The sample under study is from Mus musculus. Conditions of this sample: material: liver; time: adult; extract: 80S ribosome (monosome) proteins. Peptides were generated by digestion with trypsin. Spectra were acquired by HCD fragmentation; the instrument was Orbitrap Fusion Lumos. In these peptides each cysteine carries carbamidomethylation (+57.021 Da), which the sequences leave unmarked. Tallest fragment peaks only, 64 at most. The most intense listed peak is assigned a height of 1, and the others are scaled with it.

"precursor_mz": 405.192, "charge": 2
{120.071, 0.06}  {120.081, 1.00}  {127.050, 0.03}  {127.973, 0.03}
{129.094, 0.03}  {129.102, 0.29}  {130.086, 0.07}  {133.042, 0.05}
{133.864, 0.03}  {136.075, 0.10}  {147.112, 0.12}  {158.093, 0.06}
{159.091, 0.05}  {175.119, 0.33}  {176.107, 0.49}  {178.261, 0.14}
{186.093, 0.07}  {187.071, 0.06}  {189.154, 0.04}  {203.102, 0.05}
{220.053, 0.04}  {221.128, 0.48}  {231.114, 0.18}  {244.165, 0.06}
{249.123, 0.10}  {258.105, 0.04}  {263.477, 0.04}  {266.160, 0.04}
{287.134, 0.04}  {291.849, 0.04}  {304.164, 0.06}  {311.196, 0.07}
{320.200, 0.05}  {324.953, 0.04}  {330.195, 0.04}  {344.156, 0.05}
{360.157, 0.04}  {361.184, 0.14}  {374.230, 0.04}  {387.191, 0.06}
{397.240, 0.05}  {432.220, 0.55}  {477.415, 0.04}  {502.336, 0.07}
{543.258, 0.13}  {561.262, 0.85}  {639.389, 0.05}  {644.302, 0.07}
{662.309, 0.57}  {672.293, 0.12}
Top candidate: FTEAGER (prob. 0.99)
Formula: C34H52N10O13
Intensity explained: 63%
Backbone bonds with an ion: 6 of 6
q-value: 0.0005
Protein: Large ribosomal subunit protein uL24m (Mrpl24, Q9CQ06)
Protein positions: 137-143
Assigned peaks: 120.081 is immonium F | 158.093 is y1-NH3 | 175.119 is y1 | 187.071 is int(GE) | 221.128 is a2 | 231.114 is b2-H2O | 249.123 is b2 | 287.134 is y2-NH3 | 304.164 is y2 | 344.156 is y3-NH3 | 360.157 is b3-H2O | 361.184 is y3 | 432.220 is y4 | 561.262 is y5 | 644.302 is y6-H2O | 662.309 is y6